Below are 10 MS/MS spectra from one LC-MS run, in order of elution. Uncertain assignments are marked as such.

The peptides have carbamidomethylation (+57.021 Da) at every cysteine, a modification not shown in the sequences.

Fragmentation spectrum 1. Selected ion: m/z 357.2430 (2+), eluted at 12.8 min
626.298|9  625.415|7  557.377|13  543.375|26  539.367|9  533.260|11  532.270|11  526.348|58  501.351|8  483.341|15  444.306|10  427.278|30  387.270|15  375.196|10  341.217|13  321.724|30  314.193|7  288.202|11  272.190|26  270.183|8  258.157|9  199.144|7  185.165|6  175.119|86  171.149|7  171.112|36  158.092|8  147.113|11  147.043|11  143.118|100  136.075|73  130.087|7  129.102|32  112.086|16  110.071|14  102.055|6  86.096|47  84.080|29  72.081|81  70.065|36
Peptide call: no confident match

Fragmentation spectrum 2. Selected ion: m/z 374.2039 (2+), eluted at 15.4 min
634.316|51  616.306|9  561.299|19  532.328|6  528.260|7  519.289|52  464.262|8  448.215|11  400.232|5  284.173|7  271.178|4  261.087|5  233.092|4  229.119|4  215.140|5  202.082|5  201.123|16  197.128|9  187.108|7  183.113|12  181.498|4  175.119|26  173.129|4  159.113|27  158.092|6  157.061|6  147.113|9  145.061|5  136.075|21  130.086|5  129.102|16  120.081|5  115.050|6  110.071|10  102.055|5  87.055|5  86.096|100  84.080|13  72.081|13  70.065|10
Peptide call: SVLTGDR
Confidence in the match: unlikely, 30%
What each peak is: V immonium at 72.081 | L/I immonium at 86.096 | y1-NH3 at 158.092 | a2 at 159.113 | y1 at 175.119 | b2 at 187.108 | y4 at 448.215 | y5 at 561.299

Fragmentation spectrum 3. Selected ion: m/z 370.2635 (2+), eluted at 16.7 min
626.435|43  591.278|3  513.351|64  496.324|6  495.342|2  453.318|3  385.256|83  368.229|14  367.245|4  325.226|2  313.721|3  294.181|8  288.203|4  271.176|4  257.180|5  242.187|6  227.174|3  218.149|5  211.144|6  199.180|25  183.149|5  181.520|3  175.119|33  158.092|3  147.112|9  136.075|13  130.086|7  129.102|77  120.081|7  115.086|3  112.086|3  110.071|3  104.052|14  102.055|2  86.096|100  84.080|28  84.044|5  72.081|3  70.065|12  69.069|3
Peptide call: no confident match

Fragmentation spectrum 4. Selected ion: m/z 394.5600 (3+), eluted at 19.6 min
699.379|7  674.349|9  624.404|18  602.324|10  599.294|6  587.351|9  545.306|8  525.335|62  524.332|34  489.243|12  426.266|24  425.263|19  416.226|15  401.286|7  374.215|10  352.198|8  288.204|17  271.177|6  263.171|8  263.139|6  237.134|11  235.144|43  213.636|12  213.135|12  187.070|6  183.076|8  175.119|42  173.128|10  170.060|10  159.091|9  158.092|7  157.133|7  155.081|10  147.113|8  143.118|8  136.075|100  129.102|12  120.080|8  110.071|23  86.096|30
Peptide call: TAGGVFFTLLR
Confidence in the match: unlikely, 30%
Other possibilities: LAGLGLAEGPQR, unlikely, 10%; VAGLGPRGADLR, unlikely, 5%
More than one sequence is compatible with the scan.
What each peak is under the best match: L/I immonium at 86.096 | F immonium at 120.080 | b2-H2O at 155.081 | y1-NH3 at 158.092 | y1 at 175.119 | y2-NH3 at 271.177 | y2 at 288.204 | y3 at 401.286

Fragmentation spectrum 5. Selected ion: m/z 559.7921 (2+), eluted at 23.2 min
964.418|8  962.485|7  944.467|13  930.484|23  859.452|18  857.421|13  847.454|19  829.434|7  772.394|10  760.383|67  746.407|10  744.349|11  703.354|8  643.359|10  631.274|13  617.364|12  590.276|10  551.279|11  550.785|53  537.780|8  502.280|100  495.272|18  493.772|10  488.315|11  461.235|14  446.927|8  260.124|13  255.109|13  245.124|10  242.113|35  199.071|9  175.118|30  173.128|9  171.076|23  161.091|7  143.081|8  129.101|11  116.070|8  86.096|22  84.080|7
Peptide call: STAVGLEGAADK
Confidence in the match: probable, 90%
Calculated monoisotopic mass: 1117.5615 Da; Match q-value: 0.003; Taxon: Toxoplasma gondii; Order taken from the database: S1-T2, G8-K12
What each peak is: K-NH3 immonium at 84.080 | L/I immonium at 86.096 | y1-H2O at 129.101 | AA internal at 143.081 | a2 at 161.091 | b2-H2O at 171.076 | b3-H2O at 242.113 | b3 at 260.124 | y5 at 461.235 | precursor-H2O 2+ at 550.785 | precursor-NH3 2+ at 551.279 | y6 at 590.276 | y7 at 703.354 | y8 at 760.383 | y9 at 859.452 | y10 at 930.484
Apparently also in the isolation window: DRTEEILSR (2+, m/z 559.79): y1 at 175.118 | y4 at 488.315 | y5 at 617.364 | b6 at 744.349 | y6 at 746.407 | y7 at 847.454 | b8 at 944.467

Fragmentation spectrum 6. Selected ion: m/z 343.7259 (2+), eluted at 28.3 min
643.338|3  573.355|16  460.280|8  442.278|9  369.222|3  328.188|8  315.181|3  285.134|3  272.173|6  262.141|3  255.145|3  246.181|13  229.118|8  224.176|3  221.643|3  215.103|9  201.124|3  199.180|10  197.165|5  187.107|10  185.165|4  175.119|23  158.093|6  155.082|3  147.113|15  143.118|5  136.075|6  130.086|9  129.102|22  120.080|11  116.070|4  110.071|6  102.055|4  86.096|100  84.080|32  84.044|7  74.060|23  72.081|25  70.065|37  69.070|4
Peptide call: unknown

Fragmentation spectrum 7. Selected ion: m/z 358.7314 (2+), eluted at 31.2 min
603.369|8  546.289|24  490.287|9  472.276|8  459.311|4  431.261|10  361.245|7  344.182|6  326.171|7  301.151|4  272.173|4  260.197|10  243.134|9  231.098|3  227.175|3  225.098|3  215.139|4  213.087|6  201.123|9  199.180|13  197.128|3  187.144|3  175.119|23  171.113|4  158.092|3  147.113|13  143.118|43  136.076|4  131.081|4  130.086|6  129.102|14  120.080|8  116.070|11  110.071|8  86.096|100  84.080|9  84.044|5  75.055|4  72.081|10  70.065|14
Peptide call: unknown

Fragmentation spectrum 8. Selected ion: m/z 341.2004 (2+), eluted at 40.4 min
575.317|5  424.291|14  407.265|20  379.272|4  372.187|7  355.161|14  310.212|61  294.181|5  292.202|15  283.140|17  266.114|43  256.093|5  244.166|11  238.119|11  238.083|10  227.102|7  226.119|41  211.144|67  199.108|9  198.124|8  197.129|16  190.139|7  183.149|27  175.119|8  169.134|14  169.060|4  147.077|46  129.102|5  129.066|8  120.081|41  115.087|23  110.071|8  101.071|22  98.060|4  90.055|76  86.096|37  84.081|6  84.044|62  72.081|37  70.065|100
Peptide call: LPVPQGA
Confidence in the match: likely, 65%
What each peak is: P immonium at 70.065 | V immonium at 72.081 | Q-NH3 immonium at 84.044 | L/I immonium at 86.096 | y1 at 90.055 | Q immonium at 101.071 | y2-H2O at 129.066 | y2 at 147.077 | PV-CO internal at 169.134 | a2 at 183.149 | PV internal at 197.129 | PQ-CO internal at 198.124 | b2 at 211.144 | PQ internal at 226.119 | PQG internal at 283.140 | b3-H2O at 292.202 | PVP internal at 294.181 | b3 at 310.212 | y4-NH3 at 355.161 | y4 at 372.187 | a4 at 379.272 | b4 at 407.265 | b6-NH3 at 575.317

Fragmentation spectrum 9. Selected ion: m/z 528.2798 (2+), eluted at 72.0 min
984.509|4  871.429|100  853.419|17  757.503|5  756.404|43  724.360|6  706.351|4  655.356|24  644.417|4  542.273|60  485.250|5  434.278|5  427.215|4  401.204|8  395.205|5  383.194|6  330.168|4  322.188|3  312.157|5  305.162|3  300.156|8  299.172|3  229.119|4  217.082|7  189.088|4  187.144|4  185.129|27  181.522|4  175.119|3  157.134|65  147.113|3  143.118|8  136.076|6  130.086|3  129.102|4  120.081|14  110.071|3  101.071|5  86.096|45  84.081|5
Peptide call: not identified

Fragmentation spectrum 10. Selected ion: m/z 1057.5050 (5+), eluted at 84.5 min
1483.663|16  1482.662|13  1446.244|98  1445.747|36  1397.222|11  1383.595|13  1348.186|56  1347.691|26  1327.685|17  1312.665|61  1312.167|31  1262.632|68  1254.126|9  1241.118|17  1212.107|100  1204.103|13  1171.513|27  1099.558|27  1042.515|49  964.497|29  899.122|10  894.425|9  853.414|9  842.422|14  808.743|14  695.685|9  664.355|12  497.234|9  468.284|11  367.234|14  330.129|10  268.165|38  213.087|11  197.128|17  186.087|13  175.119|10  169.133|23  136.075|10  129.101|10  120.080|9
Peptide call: no confident match

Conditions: The specimen is from Toxoplasma gondii ME49. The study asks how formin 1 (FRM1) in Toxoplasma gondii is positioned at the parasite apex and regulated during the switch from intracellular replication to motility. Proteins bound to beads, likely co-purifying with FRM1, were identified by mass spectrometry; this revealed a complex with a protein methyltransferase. Experimental condition: strain: ME49; extract: in-gel tryptic digest. For digestion, trypsin was used. Spectra were acquired on Orbitrap Eclipse.